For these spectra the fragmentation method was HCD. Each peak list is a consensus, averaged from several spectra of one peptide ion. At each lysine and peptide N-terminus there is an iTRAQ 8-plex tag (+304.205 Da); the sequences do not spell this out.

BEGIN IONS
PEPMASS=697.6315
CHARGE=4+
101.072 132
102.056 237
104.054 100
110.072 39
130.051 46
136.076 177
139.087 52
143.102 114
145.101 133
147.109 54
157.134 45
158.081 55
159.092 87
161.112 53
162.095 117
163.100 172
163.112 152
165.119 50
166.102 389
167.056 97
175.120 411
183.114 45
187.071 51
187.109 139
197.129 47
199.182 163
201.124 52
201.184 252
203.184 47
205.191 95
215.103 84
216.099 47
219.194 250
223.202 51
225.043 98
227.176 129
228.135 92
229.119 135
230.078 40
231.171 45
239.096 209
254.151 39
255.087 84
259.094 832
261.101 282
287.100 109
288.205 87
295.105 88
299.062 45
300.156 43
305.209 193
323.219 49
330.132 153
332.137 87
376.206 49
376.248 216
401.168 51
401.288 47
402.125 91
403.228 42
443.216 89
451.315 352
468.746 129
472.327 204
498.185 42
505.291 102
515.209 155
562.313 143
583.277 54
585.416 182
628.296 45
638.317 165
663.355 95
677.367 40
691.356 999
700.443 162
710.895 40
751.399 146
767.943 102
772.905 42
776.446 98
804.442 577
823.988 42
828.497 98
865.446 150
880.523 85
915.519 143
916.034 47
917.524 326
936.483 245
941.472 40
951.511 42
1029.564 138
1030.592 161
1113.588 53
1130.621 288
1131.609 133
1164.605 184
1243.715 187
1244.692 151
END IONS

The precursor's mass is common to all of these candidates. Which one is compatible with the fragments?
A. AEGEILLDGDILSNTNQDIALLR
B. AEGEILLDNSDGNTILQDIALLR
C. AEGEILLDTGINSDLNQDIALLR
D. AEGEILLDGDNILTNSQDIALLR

Result: D, AEGEILLDGDNILTNSQDIALLR. Compare the matched b and y ions: 16 for A, 15 for B, 15 for C and 19 for D.

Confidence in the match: 99%
Matched peaks: 691.356: b4 | 804.442: b5 | 175.120: y1 | 917.524: b6 | 1130.621: y10 | 102.056: imm. E | 376.248: b1 | 472.327: y4 | 305.209: tag ion | 1243.715: y11 | 585.416: y5 | 700.443: y6 | 1030.592: b7 | 915.519: y8 | 562.313: b3 | 1029.564: y9 | 1131.609: y10 isotope | 101.072: imm. Q | 287.100: int. GDN | 505.291: b2 | 828.497: y7 | 776.446: a5 | 663.355: a4 | 402.125: int. DGDN | 288.205: y2 | 1113.588: y20^2 | 401.168: int. LDGD | 401.288: y3 | 300.156: int. GEI